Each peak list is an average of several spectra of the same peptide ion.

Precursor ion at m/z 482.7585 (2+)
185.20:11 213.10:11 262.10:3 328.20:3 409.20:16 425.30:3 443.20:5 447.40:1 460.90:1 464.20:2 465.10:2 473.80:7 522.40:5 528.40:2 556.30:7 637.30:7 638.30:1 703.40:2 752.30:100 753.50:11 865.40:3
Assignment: VIDDIFSR [99%]
Modified residues: none
Chemical formula: C43H69N11O14
Theoretical neutral mass: 963.5025 Da
Cleavages seen: 6 of 7
Protein match: V-type proton ATPase subunit E (vma4, O13687)
Position in protein: 90-97
Species: Schizosaccharomyces pombe
Order not fixed by the main ion series: S7-R8
Peak labels:
y2	262.10
y3	409.20
y4	522.40
y5	637.30
y6	752.30
y7	865.40
b2	213.10
b3	328.20
b4	443.20
b5	556.30
b6	703.40
b4-18	425.30
a2	185.20
precursor-18^2	473.80
y5 isotope	638.30

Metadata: This sample is of Schizosaccharomyces pombe origin. The data were collected using CID fragmentation. Fragment masses are of low resolution, good to about 0.5 m/z.